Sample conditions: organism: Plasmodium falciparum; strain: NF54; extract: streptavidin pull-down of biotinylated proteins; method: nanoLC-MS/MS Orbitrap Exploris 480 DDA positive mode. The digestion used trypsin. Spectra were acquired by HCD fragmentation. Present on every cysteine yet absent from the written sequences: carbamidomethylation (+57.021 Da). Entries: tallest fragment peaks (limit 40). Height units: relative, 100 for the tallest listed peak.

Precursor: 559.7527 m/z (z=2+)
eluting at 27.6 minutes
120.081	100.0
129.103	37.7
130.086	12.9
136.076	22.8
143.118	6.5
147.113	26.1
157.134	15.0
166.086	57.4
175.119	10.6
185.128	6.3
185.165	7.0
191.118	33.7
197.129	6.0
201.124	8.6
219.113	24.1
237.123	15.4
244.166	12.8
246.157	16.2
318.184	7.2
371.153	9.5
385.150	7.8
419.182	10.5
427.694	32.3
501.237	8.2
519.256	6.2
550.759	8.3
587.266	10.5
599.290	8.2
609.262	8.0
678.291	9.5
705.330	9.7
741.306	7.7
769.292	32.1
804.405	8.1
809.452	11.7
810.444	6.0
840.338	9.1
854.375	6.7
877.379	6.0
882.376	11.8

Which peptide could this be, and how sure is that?
  LDEHNCLAF	confident, 98%

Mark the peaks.
166.086 y1+ | 237.123 y2+ | 609.262 b5+ | 769.292 b6+ | 385.150 b6++ | 882.376 b7+ | 219.113 y2-H2O+ | 201.124 a2+ | 120.081 immonium F